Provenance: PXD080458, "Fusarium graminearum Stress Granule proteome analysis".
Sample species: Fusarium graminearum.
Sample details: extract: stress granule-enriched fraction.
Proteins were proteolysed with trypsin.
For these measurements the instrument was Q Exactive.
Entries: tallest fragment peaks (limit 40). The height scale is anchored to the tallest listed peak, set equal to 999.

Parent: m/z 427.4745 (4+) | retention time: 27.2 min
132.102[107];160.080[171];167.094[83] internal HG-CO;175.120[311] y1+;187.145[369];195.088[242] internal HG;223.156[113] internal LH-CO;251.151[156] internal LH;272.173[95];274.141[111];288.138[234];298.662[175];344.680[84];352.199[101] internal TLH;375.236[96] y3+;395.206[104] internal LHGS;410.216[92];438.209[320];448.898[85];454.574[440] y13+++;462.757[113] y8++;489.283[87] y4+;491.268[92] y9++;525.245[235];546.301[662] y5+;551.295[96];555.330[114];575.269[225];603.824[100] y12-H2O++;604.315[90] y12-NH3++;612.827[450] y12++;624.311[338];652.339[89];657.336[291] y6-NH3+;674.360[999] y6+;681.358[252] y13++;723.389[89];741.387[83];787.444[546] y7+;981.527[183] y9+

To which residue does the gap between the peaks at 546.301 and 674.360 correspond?
Observed difference: 128.059. Matching residue: glutamine (Q). Residue mass: 128.059.

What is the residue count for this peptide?
It contains 16 residues.

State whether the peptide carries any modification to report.
The answer is no.

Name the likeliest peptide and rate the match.
MTLHGSVGHIQGNSLR
Estimated probability: 0.99

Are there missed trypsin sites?
Zero missed sites.